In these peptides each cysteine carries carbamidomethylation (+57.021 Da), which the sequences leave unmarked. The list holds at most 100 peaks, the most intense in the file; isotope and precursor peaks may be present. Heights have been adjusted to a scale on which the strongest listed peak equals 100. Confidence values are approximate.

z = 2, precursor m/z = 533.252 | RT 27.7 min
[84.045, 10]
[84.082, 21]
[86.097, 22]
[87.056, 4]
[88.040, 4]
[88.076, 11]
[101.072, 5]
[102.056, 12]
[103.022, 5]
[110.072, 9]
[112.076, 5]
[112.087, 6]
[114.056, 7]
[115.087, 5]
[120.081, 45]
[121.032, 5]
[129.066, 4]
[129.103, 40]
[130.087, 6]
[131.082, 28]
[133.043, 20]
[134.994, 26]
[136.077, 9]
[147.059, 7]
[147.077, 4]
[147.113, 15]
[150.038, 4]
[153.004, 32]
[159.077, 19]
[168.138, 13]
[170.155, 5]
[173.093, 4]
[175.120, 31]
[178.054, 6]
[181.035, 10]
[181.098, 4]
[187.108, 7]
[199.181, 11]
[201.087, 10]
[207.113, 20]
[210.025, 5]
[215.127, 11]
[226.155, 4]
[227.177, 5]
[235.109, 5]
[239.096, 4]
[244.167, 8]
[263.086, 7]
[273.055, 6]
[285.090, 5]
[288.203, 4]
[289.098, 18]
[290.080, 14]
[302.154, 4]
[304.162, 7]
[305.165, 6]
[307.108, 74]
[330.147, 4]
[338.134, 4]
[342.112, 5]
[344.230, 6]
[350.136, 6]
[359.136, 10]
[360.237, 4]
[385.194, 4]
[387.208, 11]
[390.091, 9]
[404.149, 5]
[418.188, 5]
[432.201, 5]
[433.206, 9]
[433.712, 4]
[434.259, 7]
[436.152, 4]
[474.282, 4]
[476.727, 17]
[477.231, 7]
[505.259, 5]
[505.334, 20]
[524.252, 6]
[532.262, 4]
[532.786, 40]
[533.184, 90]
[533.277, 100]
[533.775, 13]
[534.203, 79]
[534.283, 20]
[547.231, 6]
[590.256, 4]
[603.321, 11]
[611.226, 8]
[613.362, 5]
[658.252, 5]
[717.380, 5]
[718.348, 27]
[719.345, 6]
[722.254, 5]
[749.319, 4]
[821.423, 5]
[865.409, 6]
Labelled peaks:
147.11 → y1
360.24 → y3
474.28 → y4
603.32 → y5
718.35 → y6
865.41 → y7
433.21 → y7^2
476.73 → y8^2
114.06 → b1
201.09 → b2
129.10 → y1-H2O
130.09 → y1-NH3
330.15 → b3-H2O
173.09 → a2
524.25 → parent-H2O^2
84.05 → imm E-H2O
84.08 → imm K-NH3
87.06 → imm N
88.04 → imm D
102.06 → imm E
112.09 → imm R-NH3
120.08 → imm F
433.71 → y7^2 iso1
477.23 → y8^2 iso1
719.35 → y6 iso1
Assignment: (ac)-ASFDENGRK (high, 99%)
Mods: acetylation on the N-terminus
Monoisotopic mass: 1064.4887 Da
Intensity explained: 22%
Bonds covered: 7 of 8
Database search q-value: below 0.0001
Protein: Cytokinin riboside 5'-monophosphate phosphoribohydrolase (Esi_0244_0020, D7FT30)
Residues: 2-10
Organism: Ectocarpus siliculosus
Stretches of unproven order: G7-R8

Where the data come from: The analysed material came from Ectocarpus siliculosus. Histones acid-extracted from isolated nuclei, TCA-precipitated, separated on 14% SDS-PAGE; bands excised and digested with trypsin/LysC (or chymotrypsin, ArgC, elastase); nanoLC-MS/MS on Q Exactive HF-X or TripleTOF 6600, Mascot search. Conditions of this sample: strain: Ec32; material: histones from isolated nuclei; extract: acid-extracted histones, SDS-PAGE gel band, protease digest. Protein cleavage by trypsin. These are HCD spectra acquired on Q Exactive HF-X.